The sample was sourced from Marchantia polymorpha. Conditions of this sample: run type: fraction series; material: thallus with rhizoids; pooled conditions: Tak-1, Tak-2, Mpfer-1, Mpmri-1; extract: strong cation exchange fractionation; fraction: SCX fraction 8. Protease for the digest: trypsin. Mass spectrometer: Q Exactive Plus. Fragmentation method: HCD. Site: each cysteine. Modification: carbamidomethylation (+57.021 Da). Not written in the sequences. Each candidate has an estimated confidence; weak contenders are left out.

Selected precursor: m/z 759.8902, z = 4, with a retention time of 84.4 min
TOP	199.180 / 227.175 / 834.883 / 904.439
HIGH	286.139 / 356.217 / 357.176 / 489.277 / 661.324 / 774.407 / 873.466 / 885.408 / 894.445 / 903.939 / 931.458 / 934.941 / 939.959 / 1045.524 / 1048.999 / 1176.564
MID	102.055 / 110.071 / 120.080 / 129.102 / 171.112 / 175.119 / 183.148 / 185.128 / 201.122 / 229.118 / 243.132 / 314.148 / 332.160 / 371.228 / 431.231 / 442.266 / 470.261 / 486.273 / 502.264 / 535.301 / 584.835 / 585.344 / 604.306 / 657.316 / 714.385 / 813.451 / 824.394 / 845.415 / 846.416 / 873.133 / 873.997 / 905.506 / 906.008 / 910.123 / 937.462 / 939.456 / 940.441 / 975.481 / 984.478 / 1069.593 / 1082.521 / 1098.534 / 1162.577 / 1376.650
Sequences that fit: {"LLEPIM(ox)KVEVVTPEEHMGDVIGDLNSR": "confident"}
Modifications: oxidation on M6; Molecular formula: C131H218N34O44S2; Precursor mass error: +0.3 ppm; Backbone bonds with an ion: 18 of 26; Organism: Marchantia polymorpha
Identified fragments: 102.06 (immonium E); 110.07 (immonium H); 171.11 (internal-IG); 175.12 (y1); 199.18 (a2); 201.12 (internal-VT); 227.18 (b2); 229.12 (internal-VE); 243.13 (internal-LE); 286.14 (internal-IGD); 356.22 (b3); 486.27 (internal-PIM(ox)K); 489.28 (y4); 535.30 (b9(2+)); 584.84 (b10(2+)); 585.34 (internal-PIM(ox)KV); 604.31 (y5); 657.32 (y12(2+)); 661.32 (y6); 714.39 (internal-PIM(ox)KVE); 774.41 (y7); 824.39 (y22(3+)); 834.88 (y15(2+)); 885.41 (y16(2+)); 894.45 (y24(3+)); 934.94 (y17(2+)); 937.46 (y25(3+)); 984.48 (y18(2+)); 1045.52 (y10); 1049.00 (y19(2+)); 1069.59 (b9); 1098.53 (y20(2+)); 1162.58 (y21(2+)); 1176.56 (y11)